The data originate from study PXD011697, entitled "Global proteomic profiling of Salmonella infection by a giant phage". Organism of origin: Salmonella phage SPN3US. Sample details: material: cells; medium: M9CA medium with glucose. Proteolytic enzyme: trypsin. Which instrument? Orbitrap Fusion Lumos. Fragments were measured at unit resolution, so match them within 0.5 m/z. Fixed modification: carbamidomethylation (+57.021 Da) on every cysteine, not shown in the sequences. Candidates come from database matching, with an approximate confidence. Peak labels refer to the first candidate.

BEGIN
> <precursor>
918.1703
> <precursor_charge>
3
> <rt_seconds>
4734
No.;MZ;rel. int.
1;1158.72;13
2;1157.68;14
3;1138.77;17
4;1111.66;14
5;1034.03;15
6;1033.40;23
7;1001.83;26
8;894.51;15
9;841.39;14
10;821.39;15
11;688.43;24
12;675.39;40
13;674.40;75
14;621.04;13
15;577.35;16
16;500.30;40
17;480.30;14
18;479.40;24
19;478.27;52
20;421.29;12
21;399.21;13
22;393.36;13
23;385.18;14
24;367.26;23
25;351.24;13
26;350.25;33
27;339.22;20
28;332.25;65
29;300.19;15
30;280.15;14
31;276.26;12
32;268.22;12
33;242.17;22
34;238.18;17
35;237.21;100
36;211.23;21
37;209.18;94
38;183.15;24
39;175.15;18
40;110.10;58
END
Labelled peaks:
  175.15 y1 +R
  276.26 y2 +T
  480.30 y4 +GF
  577.35 y5 +P
  674.40 y6 +P
  821.39 y7 +M(+15.99)
  841.39 y15++
  1033.40 y19++
  237.21 b2 +HV
  350.25 b3 +L
  478.27 b4 +Q
  688.43 b6 +PL
  393.36 b7++ +P
  621.04 b12++
  332.25 b3-H2O
  209.18 a2
  110.10 imm H
  675.39 y6 13C
Peptide call: HVLQPLPLSSPAVIITQHM(+15.99)PPGFTR
Match probability: 99%
Mods: oxidation on M19
Chemical formula: C126H202N34O33S
Bonds covered: 13 of 24
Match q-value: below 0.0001
Order taken from the database: H1-V2, P5-L6, L8-S10, P11-A12, V13-H18, G22-F23